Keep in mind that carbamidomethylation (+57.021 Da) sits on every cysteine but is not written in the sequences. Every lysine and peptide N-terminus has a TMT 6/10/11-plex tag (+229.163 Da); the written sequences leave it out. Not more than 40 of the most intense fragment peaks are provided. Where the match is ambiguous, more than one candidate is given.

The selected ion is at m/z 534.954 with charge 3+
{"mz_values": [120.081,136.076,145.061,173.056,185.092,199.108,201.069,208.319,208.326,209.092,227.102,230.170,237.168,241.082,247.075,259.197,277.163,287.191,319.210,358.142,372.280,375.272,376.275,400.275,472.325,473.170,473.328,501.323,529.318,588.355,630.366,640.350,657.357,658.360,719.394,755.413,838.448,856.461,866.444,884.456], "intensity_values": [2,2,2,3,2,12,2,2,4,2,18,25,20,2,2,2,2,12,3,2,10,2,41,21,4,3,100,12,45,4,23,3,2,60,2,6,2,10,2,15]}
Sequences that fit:
1. GLEEPEMDPK: almost certain, 99%
PTMs: only the fixed ones
Elemental formula: C64[13C]8H117N13[15N]2O23S
Calculated monoisotopic mass: 1601.8377 Da
Explained intensity: 93%
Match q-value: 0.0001
Protein match: Heterogeneous nuclear ribonucleoprotein U-like protein 2 (HNRNPUL2, Q1KMD3)
Observed mass: 1601.840 Da
Fragment matches: y2 at 473.328; b4 at 658.360; b3 at 529.318; y1 at 376.275; cleaved tag at 230.170; a4 at 630.366; b2 at 400.275; y2++ at 237.168; EP internal at 227.102; b6 at 884.456; a3 at 501.323; EP-CO internal at 199.108; b1 at 287.191; a2 at 372.280; a6 at 856.461; b5 at 755.413; y3 at 588.355; b4-H2O at 640.350; PEMD internal at 473.170; b6-H2O at 866.444; MD internal at 247.075; EP-H2O internal at 209.092; y4 at 719.394; a1 at 259.197; PEM internal at 358.142

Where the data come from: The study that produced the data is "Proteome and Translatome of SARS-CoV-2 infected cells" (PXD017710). The analysed material came from Homo sapiens. Sample conditions: run type: fraction series; material: cells; fraction: 1. Enzyme: trypsin. The instrument in this experiment was Q Exactive HF; ions were fragmented by HCD.